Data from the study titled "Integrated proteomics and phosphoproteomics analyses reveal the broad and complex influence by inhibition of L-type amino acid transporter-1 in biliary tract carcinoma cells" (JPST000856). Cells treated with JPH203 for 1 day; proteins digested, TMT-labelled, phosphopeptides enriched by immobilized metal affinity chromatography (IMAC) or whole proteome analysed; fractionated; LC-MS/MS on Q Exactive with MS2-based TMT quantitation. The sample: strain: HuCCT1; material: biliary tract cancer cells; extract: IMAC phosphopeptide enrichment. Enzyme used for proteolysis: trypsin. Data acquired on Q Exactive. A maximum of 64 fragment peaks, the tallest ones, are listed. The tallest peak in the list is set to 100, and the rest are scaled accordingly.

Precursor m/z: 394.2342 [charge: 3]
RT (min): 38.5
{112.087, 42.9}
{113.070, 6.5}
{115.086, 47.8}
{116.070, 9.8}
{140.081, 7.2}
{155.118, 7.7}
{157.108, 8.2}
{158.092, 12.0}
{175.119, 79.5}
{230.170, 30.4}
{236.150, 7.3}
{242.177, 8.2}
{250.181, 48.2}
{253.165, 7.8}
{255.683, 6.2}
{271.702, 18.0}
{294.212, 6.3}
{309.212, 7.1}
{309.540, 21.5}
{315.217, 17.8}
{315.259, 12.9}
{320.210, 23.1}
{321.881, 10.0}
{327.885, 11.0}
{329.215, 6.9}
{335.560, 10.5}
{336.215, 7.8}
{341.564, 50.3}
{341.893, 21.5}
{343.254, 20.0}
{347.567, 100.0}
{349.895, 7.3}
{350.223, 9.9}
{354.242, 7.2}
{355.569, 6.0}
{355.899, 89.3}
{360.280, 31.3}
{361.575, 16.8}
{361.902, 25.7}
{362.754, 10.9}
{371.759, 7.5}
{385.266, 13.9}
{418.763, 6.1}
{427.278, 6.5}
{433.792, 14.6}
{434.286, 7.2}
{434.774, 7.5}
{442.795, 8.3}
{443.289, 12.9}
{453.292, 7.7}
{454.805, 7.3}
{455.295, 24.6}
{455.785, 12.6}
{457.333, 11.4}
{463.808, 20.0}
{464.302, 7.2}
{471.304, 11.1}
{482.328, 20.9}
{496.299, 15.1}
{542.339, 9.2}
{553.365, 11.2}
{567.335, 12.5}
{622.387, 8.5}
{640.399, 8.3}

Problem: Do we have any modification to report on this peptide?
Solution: Yes. To be listed: a TMT 6/10/11-plex tag on the N-terminus and phosphorylation on S4.

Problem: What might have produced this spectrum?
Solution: [TMT6plex]-LRAS[Phospho]IRR (confidence 99%)

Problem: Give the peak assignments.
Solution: imm. R-17 112.087, y(1)-18 157.108, y(1)-17 158.092, y(1) 175.119, tag ion 230.170, b(2)(2+) 250.181, a(1) 315.259, b(4)-98(2+) 320.210, b(1) 343.254, p-98(3+) 361.575, y(3)-17 427.278, b(6)-98(2+) 454.805, b(2)-17 482.328, b(3)-17 553.365

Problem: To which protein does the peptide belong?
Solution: RNA polymerase-associated protein LEO1 (LEO1, Q8WVC0), residues 543 to 549 (shared; other genes: 1).

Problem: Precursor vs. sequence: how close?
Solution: The m/z calculates to 394.2341, so the error is +0.3 ppm.